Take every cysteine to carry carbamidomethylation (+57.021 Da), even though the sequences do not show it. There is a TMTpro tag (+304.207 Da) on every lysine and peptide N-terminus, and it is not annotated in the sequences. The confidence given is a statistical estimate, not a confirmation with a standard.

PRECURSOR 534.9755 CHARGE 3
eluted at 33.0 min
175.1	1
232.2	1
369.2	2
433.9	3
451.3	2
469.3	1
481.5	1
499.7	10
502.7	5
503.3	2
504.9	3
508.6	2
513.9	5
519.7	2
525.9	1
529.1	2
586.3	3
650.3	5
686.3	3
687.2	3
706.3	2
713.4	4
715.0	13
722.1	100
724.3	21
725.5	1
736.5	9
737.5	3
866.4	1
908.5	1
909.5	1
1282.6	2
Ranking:
* KEAAYQER: secure
Modifications: only the fixed ones
Formula: C58[13C]14H117N15[15N]4O21
Calculated monoisotopic mass: 1601.9023 Da
Bond coverage: 4 of 7
Cleavage: one end was not made by the enzyme
Order taken from the database: K1-A4
Identified fragments: 715.0 b7++; 650.3 b6++; 504.9 b4++; 586.3 b5++; 529.1 prec-H2O+++; 175.1 y1

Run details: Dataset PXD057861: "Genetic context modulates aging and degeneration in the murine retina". Organism: Mus musculus. Conditions of this sample: material: retina; mixed conditions: nine mouse strains at 4, 12 and 18 months, both sexes, plus pooled carrier channel. Protease for the digest: trypsin. Precursors were fragmented using CID; instrument: Orbitrap Eclipse. MS2 resolution: low (0.5 m/z tolerance).